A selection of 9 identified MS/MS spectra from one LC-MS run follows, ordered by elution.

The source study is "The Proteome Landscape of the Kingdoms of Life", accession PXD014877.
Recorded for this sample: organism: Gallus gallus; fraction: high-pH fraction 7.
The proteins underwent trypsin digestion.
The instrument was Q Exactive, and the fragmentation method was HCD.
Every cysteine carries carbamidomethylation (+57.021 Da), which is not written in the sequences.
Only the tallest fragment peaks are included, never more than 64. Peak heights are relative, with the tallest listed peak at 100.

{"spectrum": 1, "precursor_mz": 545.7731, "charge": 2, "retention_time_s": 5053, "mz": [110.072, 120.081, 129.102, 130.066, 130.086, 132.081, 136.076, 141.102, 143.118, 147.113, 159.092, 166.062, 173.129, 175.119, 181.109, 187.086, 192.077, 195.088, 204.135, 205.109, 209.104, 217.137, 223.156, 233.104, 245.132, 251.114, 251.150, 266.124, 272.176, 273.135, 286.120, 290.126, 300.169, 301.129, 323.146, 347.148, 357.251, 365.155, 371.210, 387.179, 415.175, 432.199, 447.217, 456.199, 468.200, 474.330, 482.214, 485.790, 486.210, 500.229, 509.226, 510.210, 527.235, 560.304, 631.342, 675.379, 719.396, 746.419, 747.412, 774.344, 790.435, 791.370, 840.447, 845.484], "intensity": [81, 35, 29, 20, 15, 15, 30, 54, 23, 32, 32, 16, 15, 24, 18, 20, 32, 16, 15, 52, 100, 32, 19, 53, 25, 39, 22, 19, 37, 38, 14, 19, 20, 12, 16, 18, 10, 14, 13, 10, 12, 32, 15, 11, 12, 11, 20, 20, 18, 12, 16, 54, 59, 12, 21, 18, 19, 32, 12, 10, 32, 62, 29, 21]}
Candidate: LWCALNEGK - very high, 99%
Chemical formula: C48H75N13O14S | Matched intensity: 21% | Neutral mass: 1089.532 Da
Assignments: 129.102 is y(1)-H2O | 130.086 is y(1)-NH3 | 147.113 is y(1) | 159.092 is immonium W | 204.135 is y(2) | 272.176 is a(2) | 300.169 is b(2) | 387.179 is y(7)-H2O 2+ | 432.199 is a(3) | 447.217 is y(4) | 560.304 is y(5) | 631.342 is y(6) | 774.344 is y(7)-NH3 | 791.370 is y(7)

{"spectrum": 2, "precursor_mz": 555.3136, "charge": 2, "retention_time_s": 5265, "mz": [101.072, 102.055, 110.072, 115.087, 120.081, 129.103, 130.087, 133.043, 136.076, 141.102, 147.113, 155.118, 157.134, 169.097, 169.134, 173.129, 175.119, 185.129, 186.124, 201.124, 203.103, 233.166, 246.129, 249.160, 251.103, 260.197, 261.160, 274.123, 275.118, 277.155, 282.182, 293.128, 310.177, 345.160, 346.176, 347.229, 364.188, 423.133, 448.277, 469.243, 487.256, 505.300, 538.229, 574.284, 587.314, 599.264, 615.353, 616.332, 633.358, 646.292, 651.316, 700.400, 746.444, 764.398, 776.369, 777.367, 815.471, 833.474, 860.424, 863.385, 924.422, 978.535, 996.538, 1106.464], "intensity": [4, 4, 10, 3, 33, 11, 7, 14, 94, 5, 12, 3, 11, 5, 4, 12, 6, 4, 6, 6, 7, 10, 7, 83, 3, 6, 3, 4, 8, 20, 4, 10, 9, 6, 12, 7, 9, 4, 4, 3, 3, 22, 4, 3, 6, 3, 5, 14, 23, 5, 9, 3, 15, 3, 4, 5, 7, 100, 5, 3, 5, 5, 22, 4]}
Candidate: LYSIQGTSLK - very high, 99%
Chemical formula: C50H84N12O16 | Matched intensity: 68% | Protein match: WD repeat-containing protein 1 (WDR1, O93277) | Organism: Gallus gallus | Neutral mass: 1108.613 Da
Assignments: 101.072 is immonium Q | 129.103 is y(1)-H2O | 130.087 is y(1)-NH3 | 136.076 is immonium Y | 147.113 is y(1) | 173.129 is int. SI-CO | 201.124 is int. SI | 249.160 is a(2) | 251.103 is int. YS | 260.197 is y(2) | 277.155 is b(2) | 346.176 is b(3)-H2O | 347.229 is y(3) | 364.188 is b(3) | 448.277 is y(4) | 505.300 is y(5) | 587.314 is b(5)-H2O | 615.353 is y(6)-H2O | 616.332 is y(6)-NH3 | 633.358 is y(6) | 746.444 is y(7) | 815.471 is y(8)-H2O | 833.474 is y(8) | 978.535 is y(9)-H2O | 996.538 is y(9)

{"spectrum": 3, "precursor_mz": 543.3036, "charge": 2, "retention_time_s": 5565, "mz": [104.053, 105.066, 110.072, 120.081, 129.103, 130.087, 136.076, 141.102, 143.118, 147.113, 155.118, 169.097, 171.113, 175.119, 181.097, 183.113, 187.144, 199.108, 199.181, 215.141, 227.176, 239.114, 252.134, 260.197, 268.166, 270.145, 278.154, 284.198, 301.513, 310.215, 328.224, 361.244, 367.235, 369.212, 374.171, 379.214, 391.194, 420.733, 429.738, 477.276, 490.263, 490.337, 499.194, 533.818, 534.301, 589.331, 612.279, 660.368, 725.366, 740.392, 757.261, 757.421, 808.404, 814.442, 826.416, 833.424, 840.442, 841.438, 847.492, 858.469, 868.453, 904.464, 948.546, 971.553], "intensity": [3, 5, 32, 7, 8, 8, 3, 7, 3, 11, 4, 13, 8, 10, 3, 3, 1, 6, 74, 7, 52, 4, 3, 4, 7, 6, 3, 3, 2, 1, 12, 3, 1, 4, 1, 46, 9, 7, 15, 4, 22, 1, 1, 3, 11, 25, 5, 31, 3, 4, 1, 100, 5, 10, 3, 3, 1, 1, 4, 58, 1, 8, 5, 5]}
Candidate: HTEMILTLK - high, 90%
Chemical formula: C48H84N12O14S | Matched intensity: 15% | Protein match: Lens epithelium-derived growth factor (PSIP1, Q5XXA9) | Organism: Gallus gallus | Neutral mass: 1084.593 Da
Assignments: 104.053 is immonium M | 110.072 is immonium H | 129.103 is y(1)-H2O | 130.087 is y(1)-NH3 | 147.113 is y(1) | 239.114 is b(2) | 260.197 is y(2) | 361.244 is y(3) | 499.194 is b(4) | 534.301 is precursor-H2O 2+ | 612.279 is b(5) | 725.366 is b(6) | 808.404 is b(7)-H2O | 826.416 is b(7) | 847.492 is y(7) | 948.546 is y(8)

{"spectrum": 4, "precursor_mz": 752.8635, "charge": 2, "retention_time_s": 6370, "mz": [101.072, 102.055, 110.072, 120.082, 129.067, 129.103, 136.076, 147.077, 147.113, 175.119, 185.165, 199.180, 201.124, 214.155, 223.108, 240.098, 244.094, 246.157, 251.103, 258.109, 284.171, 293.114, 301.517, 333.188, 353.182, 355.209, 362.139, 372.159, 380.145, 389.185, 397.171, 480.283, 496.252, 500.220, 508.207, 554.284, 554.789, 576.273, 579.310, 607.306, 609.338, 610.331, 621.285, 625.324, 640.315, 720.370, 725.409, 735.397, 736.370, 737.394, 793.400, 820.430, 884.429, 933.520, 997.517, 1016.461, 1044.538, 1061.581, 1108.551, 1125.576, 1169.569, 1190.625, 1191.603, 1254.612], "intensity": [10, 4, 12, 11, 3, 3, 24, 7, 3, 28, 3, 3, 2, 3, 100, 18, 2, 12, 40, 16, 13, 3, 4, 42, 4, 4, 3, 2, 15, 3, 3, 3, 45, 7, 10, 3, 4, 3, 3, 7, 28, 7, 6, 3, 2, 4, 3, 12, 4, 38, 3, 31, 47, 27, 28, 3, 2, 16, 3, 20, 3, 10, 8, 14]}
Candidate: SYEQLM(ox)QLYSAR - high, 90%
Chemical formula: C65H101N17O22S | Matched intensity: 80% | Neutral mass: 1503.712 Da
Assignments: 101.072 is immonium Q | 102.055 is immonium E | 136.076 is immonium Y | 175.119 is y(1) | 223.108 is a(2) | 240.098 is int. EQ-H2O | 246.157 is y(2) | 251.103 is b(2) | 258.109 is int. EQ | 293.114 is int. YE | 333.188 is y(3) | 362.139 is b(3)-H2O | 380.145 is b(3) | 389.185 is int. QLM(ox) | 496.252 is y(4) | 508.207 is b(4) | 554.284 is y(9)-H2O 2+ | 609.338 is y(5) | 621.285 is b(5) | 720.370 is y(6)-NH3 | 737.394 is y(6) | 820.430 is y(7)-CH4SO | 884.429 is y(7) | 933.520 is y(8)-CH4SO | 997.517 is y(8) | 1061.581 is y(9)-CH4SO | 1108.551 is y(9)-NH3 | 1125.576 is y(9) | 1190.625 is y(10)-CH4SO | 1254.612 is y(10)

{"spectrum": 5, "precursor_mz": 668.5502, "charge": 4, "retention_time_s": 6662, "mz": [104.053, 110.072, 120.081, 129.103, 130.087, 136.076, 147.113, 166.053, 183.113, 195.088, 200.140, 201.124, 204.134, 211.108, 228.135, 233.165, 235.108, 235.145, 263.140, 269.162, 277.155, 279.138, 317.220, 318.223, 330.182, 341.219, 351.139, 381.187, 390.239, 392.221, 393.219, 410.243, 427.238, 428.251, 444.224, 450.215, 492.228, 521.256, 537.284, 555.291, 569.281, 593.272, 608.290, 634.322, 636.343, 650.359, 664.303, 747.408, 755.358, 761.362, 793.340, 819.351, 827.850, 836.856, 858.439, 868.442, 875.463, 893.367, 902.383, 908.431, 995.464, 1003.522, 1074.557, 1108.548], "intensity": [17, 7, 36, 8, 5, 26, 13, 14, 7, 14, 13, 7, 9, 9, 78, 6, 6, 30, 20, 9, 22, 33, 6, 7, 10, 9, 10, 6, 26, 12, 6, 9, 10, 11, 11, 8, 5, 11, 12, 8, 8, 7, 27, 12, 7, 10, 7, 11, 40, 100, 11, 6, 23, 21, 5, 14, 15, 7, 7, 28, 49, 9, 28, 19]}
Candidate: GHSGAVM(ox)ELHYNTDGSMLFSASTDK - high, 90%
Chemical formula: C112H171N31O41S2 | Matched intensity: 36% | Neutral mass: 2670.172 Da
Assignments: 104.053 is immonium M | 110.072 is immonium H | 120.081 is immonium F | 129.103 is y(1)-H2O | 130.087 is y(1)-NH3 | 136.076 is immonium Y | 147.113 is y(1) | 195.088 is b(2) | 228.135 is int. GAV | 450.215 is y(4) | 521.256 is y(5) | 608.290 is y(6) | 755.358 is y(7) | 793.340 is b(15) 2+ | 827.850 is b(16)-H2O 2+ | 836.856 is b(16) 2+ | 868.442 is y(8) | 893.367 is b(17)-H2O 2+ | 902.383 is b(17) 2+
Likely interfering peptide: SNQLFNGHGGHLM(ox)PSAQPQFGELGK, charge 4, m/z 667.57; its peaks: 204.134 is y(2) | 317.220 is y(3) | 761.362 is b(7) | 875.463 is y(8) | 1003.522 is y(9) | 1074.557 is y(10)

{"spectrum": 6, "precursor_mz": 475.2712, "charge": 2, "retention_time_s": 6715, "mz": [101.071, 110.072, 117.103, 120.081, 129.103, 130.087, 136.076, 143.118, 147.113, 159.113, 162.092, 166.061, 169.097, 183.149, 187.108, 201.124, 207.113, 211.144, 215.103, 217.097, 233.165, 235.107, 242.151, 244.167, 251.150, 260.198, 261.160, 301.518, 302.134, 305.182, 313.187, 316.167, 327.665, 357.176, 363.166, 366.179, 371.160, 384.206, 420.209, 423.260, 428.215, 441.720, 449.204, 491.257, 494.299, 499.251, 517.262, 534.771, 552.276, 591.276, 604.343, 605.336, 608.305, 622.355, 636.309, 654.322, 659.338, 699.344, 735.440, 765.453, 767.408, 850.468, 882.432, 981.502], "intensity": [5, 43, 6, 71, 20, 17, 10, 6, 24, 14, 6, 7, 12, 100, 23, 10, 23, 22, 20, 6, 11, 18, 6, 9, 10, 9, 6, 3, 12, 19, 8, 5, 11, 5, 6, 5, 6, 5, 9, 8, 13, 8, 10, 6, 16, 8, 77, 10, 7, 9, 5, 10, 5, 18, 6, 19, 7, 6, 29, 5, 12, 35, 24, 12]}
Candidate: VDIQAYLK - very high, 99%
Chemical formula: C44H72N10O13 | Matched intensity: 28% | Protein match: TBC1 domain family member 8B (TBC1D8B, F1NGZ2) | Organism: Gallus gallus | Neutral mass: 948.528 Da
Assignments: 101.071 is immonium Q | 129.103 is y(1)-H2O | 130.087 is y(1)-NH3 | 136.076 is immonium Y | 147.113 is y(1) | 187.108 is a(2) | 215.103 is b(2) | 260.198 is y(2) | 313.187 is int. IQA | 357.176 is int. DIQ | 363.166 is int. QAY | 423.260 is y(3) | 428.215 is int. DIQA | 494.299 is y(4) | 605.336 is y(5)-NH3 | 622.355 is y(5) | 735.440 is y(6) | 850.468 is y(7)

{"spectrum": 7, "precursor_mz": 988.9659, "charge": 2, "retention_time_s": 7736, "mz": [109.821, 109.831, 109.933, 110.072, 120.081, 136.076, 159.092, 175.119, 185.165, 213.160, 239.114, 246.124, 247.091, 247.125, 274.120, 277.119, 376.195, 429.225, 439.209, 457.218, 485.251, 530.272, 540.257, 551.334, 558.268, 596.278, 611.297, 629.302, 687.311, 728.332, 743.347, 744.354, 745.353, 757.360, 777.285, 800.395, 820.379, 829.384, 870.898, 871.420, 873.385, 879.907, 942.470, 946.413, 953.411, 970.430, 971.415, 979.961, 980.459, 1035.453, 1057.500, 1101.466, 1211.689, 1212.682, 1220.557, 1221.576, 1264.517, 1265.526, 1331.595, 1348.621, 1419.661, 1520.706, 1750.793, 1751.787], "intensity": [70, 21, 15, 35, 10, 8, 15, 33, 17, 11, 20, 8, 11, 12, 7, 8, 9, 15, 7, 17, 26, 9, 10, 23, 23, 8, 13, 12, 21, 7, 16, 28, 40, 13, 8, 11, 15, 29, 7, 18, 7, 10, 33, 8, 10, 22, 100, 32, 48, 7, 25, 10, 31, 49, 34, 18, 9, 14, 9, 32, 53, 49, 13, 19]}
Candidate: AFTHTAQYDAAISDYFR - high, 90%
Chemical formula: C90H125N23O28 | Matched intensity: 50% | Neutral mass: 1975.917 Da
Assignments: 110.072 is immonium H | 120.081 is immonium F | 136.076 is immonium Y | 175.119 is y(1) | 239.114 is int. TH | 429.225 is a(4) | 439.209 is b(4)-H2O | 457.218 is b(4) | 485.251 is y(3) | 530.272 is a(5) | 540.257 is b(5)-H2O | 558.268 is b(5) | 611.297 is b(6)-H2O | 629.302 is b(6) | 687.311 is y(5) | 757.360 is b(7) | 800.395 is y(6) | 820.379 is y(14)-H2O 2+ | 829.384 is y(14) 2+ | 870.898 is y(15)-H2O 2+ | 879.907 is y(15) 2+ | 942.470 is y(8) | 979.961 is precursor-H2O 2+ | 980.459 is precursor-NH3 2+ | 1035.453 is b(9) | 1057.500 is y(9) | 1220.557 is y(10) | 1331.595 is y(11)-NH3 | 1348.621 is y(11) | 1419.661 is y(12) | 1520.706 is y(13)

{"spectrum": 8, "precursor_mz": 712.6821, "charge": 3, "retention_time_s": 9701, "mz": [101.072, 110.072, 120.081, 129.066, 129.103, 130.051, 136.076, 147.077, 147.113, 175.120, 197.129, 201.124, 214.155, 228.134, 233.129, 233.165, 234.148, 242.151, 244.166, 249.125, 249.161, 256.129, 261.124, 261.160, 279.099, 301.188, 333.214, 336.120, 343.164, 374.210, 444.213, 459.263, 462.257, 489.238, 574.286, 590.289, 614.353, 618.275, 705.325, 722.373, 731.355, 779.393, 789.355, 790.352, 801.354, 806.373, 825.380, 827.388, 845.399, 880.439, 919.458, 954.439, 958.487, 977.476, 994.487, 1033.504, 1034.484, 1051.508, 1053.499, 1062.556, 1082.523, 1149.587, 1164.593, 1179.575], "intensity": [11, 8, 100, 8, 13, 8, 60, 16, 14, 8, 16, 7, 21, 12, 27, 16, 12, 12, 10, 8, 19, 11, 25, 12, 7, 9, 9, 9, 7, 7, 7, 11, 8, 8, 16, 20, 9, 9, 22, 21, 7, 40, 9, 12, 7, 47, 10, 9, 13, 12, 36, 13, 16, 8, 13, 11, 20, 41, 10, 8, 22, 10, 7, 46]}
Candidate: QIYDGFTFIGNTGPYEVSK - very high, 99%
Chemical formula: C99H142N22O31 | Matched intensity: 55% | Protein match: Translin-associated protein X (TSNAX, A0A8V0Y327) | Organism: Gallus gallus | Neutral mass: 2135.024 Da
Assignments: 101.072 is a(1) | 120.081 is immonium F | 129.103 is y(1)-H2O | 136.076 is immonium Y | 147.113 is y(1) | 214.155 is a(2) | 233.129 is int. PY-CO | 233.165 is int. FI-CO | 234.148 is y(2) | 242.151 is b(2) | 249.125 is int. FT | 256.129 is int. TGP | 261.124 is int. PY | 261.160 is int. FI | 279.099 is int. YD | 333.214 is y(3) | 336.120 is int. YDG | 462.257 is y(4) | 489.238 is y(9)-NH3 2+ | 574.286 is y(11)-NH3 2+ | 722.373 is y(6) | 779.393 is y(7) | 825.380 is b(7) | 880.439 is y(8) | 954.439 is b(8)-H2O | 994.487 is y(9) | 1033.504 is y(10)-H2O | 1034.484 is y(10)-NH3 | 1051.508 is y(10) | 1164.593 is y(11)

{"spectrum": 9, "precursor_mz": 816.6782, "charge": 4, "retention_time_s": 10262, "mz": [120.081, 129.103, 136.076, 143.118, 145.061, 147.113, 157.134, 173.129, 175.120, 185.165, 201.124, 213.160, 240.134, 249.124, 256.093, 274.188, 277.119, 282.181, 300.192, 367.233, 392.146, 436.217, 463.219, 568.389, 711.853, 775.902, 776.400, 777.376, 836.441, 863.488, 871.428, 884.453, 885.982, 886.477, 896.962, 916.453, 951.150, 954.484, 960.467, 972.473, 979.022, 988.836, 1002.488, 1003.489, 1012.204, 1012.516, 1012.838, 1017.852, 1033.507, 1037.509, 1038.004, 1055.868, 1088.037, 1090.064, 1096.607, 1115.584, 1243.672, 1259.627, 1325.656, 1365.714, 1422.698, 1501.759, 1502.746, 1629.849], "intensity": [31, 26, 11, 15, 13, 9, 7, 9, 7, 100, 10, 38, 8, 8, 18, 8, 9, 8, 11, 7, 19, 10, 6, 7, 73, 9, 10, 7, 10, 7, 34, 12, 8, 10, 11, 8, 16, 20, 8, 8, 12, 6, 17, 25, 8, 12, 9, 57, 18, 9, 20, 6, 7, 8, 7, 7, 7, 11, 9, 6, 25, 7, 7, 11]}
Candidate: VISLSDRPLDFLDLEKPPQQTPQNEEVR - very high, 99%
Chemical formula: C143H231N39O48 | Matched intensity: 55% | Protein match: Mitochondrial fission factor (MFF, A0A8V1A663) | Organism: Gallus gallus | Neutral mass: 3262.684 Da
Assignments: 120.081 is immonium F | 173.129 is int. IS-CO | 175.120 is y(1) | 185.165 is a(2) | 201.124 is int. IS | 213.160 is b(2) | 274.188 is y(2) | 282.181 is b(3)-H2O | 300.192 is b(3) | 436.217 is y(7) 2+ | 711.853 is y(12) 2+ | 775.902 is y(13) 2+ | 776.400 is y(13) 2+ iso1 | 871.428 is y(7) | 896.962 is y(15) 2+ | 951.150 is y(24) 3+ | 954.484 is y(16) 2+ | 972.473 is y(8) | 988.836 is y(25) 3+ | 1017.852 is y(26) 3+ | 1096.607 is b(10) | 1243.672 is b(11) | 1325.656 is y(11) | 1422.698 is y(12)